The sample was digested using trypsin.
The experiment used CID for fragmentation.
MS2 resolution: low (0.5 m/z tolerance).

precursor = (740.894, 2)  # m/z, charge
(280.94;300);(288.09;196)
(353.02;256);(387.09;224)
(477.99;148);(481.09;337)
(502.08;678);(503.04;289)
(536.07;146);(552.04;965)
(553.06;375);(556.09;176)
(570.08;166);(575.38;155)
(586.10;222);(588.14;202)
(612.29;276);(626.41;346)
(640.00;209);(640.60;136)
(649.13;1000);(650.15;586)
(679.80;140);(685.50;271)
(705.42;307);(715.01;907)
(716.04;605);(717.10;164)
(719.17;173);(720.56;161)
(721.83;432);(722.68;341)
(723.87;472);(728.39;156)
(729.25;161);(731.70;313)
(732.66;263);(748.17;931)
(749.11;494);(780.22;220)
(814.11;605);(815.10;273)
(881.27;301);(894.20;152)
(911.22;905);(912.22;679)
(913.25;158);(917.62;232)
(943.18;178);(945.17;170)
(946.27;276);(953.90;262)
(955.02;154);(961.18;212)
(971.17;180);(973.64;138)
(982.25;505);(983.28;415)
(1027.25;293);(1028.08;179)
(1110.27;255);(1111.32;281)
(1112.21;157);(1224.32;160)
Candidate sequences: {"EQIQAYVFDVIR": 0.99}
Calculated monoisotopic mass: 1479.7722 Da | Intensity explained: 43% | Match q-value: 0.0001 | Observed mass: 1479.773 Da | Order taken from the database: E1-Q2, I11-R12
Fragment ions:
y2 288.09
y3 387.09
y4 502.08
y5 649.13
y6 748.17
y7 911.22
y8 982.25
y9 1110.27
y10(2+) 612.29
b5 570.08
b3-18 353.02
b4-18 481.09
b5-18 552.04
b8-18 961.18
precursor-18(2+) 731.70
y4 13C 503.04
b5-18 13C 553.06
y6 13C 749.11
y7 13C 912.22